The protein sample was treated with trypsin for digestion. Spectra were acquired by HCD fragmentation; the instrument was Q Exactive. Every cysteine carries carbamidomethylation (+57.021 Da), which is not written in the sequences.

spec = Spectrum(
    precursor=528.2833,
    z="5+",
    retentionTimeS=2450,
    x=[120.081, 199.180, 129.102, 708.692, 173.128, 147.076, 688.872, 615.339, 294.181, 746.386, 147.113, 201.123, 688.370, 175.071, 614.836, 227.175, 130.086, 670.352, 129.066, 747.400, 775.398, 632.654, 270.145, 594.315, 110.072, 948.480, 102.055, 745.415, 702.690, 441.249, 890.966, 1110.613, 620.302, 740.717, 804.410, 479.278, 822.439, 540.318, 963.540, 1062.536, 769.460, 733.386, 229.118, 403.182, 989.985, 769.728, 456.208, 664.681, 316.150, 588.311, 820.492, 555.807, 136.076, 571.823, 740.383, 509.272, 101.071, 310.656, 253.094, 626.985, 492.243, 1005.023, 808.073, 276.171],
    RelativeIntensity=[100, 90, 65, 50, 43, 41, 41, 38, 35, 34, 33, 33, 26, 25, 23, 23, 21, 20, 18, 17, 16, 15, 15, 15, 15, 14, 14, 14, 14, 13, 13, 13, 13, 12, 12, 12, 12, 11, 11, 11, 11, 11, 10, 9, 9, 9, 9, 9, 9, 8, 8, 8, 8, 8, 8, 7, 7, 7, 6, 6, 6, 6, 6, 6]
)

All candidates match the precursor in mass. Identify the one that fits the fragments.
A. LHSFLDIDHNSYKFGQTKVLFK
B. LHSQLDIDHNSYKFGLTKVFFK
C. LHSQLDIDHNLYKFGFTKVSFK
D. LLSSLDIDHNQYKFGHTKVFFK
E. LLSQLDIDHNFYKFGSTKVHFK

Selected: D, LLSSLDIDHNQYKFGHTKVFFK.

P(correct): 0.99
Fragment matches: 147.11 is y1; 294.18 is y2; 441.25 is y3; 540.32 is y4; 769.46 is y6; 963.54 is y8; 1110.61 is y9; 555.81 is y9(2+); 822.44 is y13(2+); 890.97 is y14(2+); 594.32 is y14(3+); 948.48 is y15(2+); 632.65 is y15(3+); 1005.02 is y16(2+); 670.35 is y16(3+); 1062.54 is y17(2+); 708.69 is y17(3+); 746.39 is y18(3+); 775.40 is y19(3+); 804.41 is y20(3+); 227.18 is b2; 129.10 is y1-18; 130.09 is y1-17; 276.17 is y2-18; 199.18 is a2; 147.08 is internal SS-28; 173.13 is internal LS-28; 175.07 is internal SS; 201.12 is internal LS; 229.12 is internal LD; 253.09 is internal DH; 316.15 is internal SLD; 403.18 is internal SSLD; 101.07 is Q immonium; 110.07 is H immonium; 120.08 is F immonium; 136.08 is Y immonium
Another precursor seems to contribute: SKEFQLFSSPHGKDLLFK (4+), giving 492.24 is b4; 620.30 is b5; 733.39 is b6; 820.49 is y7